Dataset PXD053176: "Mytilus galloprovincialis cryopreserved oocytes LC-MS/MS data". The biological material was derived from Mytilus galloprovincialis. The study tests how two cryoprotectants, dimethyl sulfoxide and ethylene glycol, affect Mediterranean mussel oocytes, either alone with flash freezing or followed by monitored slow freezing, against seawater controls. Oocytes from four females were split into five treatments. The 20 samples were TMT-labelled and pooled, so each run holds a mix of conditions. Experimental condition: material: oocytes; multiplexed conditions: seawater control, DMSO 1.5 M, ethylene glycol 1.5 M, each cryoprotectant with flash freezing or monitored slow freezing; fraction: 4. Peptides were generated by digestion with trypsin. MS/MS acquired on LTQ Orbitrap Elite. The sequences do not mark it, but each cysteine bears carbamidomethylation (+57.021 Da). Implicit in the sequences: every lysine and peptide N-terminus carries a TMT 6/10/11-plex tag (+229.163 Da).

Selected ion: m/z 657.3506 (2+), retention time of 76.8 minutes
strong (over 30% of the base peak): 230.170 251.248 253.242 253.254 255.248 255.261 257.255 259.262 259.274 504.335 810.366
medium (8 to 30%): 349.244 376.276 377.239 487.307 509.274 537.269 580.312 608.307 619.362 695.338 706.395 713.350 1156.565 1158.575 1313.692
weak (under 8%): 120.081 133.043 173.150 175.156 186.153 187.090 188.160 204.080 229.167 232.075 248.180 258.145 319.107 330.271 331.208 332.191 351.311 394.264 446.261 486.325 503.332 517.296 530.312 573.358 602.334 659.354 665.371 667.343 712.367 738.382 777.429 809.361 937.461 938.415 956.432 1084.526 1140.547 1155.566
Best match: FCASN(deam)QK, probability 99%
PTMs: deamidation on N5; Monoisotopic mass: 1312.6851 Da; Error: +1.2 ppm; Matched intensity: 35%; Bonds covered: 6 of 6; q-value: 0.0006; Protein match: Vitellogenin domain-containing protein (MGAL_10B076141, A0A8B6HLJ4); Species: Mytilus galloprovincialis; Measured neutral mass: 1312.687 Da
Fragment ions:
* 376.276 = y1
* 504.335 = y2
* 619.362 = y3
* 706.395 = y4
* 777.429 = y5
* 937.461 = y6
* 377.239 = b1
* 537.269 = b2
* 608.307 = b3
* 695.338 = b4
* 810.366 = b5
* 486.325 = y2-H2O
* 487.307 = y2-NH3
* 602.334 = y3-NH3
* 349.244 = a1
* 509.274 = a2
* 580.312 = a3
* 667.343 = a4
* 1313.692 = precursor
* 319.107 = CAS internal
* 120.081 = immonium F
* 133.043 = immonium C(cam)
* 230.170 = tag ion